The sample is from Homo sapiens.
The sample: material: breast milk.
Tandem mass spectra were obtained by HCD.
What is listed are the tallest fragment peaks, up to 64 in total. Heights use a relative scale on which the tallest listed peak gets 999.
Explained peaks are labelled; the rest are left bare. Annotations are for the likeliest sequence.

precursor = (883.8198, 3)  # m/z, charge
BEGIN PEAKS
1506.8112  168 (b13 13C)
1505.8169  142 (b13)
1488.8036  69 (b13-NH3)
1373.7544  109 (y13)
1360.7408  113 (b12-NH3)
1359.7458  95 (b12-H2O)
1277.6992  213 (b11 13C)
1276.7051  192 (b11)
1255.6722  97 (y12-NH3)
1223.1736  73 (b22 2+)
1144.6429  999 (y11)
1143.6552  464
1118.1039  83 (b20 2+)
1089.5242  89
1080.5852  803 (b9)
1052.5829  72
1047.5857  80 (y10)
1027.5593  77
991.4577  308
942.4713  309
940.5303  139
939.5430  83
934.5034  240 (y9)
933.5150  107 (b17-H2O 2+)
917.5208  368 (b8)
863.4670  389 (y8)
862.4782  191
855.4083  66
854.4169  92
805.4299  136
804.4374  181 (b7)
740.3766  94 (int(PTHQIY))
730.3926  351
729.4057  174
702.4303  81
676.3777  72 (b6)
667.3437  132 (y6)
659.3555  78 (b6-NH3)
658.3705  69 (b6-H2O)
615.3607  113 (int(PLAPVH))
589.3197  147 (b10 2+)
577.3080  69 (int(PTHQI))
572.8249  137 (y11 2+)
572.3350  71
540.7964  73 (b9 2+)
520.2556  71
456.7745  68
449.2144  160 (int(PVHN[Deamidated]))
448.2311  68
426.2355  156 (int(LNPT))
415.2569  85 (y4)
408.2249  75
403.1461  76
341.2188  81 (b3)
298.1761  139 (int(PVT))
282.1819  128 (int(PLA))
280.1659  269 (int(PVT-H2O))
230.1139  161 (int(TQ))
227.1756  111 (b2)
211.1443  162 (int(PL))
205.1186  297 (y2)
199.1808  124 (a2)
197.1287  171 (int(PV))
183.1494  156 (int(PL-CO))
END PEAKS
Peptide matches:
1) LLNPTHQIYPVTQPLAPVHN[Deamidated]PISV (confidence 99%)
Modifications: deamidation on N20 | Monoisotopic mass: 2648.4326 Da | Error: +1.9 ppm | Bonds covered: 15 of 23 | Protein: Beta-casein (CSN2, P05814) | Taxon: Homo sapiens | Measured neutral mass: 2648.438 Da